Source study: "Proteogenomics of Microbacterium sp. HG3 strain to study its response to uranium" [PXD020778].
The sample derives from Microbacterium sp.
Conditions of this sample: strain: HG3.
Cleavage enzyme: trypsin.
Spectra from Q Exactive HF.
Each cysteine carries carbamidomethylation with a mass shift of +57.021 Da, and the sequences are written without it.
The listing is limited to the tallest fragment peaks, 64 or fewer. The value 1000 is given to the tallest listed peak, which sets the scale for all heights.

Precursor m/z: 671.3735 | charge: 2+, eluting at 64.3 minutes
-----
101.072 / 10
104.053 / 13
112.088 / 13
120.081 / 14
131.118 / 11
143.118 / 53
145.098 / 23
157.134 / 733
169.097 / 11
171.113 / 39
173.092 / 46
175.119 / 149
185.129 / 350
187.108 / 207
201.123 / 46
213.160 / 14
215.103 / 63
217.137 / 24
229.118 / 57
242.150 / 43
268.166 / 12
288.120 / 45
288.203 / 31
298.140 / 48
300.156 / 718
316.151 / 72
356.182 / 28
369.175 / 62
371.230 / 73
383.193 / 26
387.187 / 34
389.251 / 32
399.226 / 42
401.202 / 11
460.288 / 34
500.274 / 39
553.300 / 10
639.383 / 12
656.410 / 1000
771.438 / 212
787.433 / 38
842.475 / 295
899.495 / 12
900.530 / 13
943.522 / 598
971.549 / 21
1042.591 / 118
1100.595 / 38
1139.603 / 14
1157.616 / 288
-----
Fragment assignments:
m/z 112.088: immonium R-NH3
m/z 143.118: int VA-CO
m/z 145.098: int TA-CO
m/z 157.134: a2
m/z 171.113: int VA
m/z 173.092: int TA
m/z 175.119: y1
m/z 185.129: b2
m/z 187.108: int DV-CO
m/z 201.123: int VT
m/z 215.103: int DV
m/z 229.118: int ID
m/z 268.166: int PVA
m/z 288.120: int TAD
m/z 288.203: y2
m/z 298.140: int DVT-H2O
m/z 300.156: b3
m/z 316.151: int DVT
m/z 371.230: a4
m/z 383.193: int ADPV
m/z 387.187: int DVTA
m/z 389.251: y3
m/z 399.226: b4
m/z 460.288: y4
m/z 500.274: b5
m/z 553.300: b6-H2O
m/z 639.383: y6-NH3
m/z 656.410: y6
m/z 771.438: y7
m/z 842.475: y8
m/z 943.522: y9
m/z 1042.591: y10
m/z 1139.603: y11-H2O
m/z 1157.616: y11
Peptide matches:
#1 AIDVTADPVATLR | firm, 99%
Mass error: +1.8 ppm | Intensity explained: 94% | Cleavages seen: 10 of 12